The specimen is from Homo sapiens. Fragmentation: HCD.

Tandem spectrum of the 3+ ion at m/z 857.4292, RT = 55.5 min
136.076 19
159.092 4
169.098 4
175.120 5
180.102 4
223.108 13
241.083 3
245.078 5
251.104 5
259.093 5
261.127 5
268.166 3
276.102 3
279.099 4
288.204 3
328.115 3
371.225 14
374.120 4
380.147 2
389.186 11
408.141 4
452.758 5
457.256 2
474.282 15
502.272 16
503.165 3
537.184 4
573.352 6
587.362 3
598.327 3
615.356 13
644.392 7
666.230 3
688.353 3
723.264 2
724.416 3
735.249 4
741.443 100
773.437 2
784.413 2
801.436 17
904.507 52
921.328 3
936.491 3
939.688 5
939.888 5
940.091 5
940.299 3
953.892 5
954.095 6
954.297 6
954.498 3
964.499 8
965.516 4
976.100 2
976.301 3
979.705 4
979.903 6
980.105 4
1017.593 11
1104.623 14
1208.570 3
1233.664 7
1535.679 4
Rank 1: LM(+15.99)QILWYDEEESLYPAVWLR
Estimated confidence: near certain, 99%
PTMs: oxidation on M2
Molecular formula: C121H176N26O34S
Precursor mass error: +3.7 ppm
Explained intensity: 80%
Order taken from the database: L1-M2, D8-E9
Annotation: Y immonium = 136.08, W immonium = 159.09, internal-PA = 169.10, y1 = 175.12, internal-EE-H2O = 241.08, internal-DE = 245.08, internal-YD-CO = 251.10, internal-EE = 259.09, b2 = 261.13, internal-PAV = 268.17, internal-M(+15.99)Q = 276.10, internal-YD = 279.10, y2 = 288.20, y6++ = 371.23, internal-DEE = 374.12, b3 = 389.19, internal-YDE = 408.14, y7++ = 452.76, y3-NH3 = 457.26, y3 = 474.28, b4 = 502.27, internal-DEEE = 503.17, internal-YDEE = 537.18, y4 = 573.35, a5 = 587.36, b5-NH3 = 598.33, b5 = 615.36, y5 = 644.39, y6-NH3 = 724.42, y6 = 741.44, a6 = 773.44, b6-NH3 = 784.41, b6 = 801.44, y7 = 904.51, b7 = 964.50, y8 = 1017.59, y9 = 1104.62, b9 = 1208.57, y10 = 1233.66, b12-H2O = 1535.68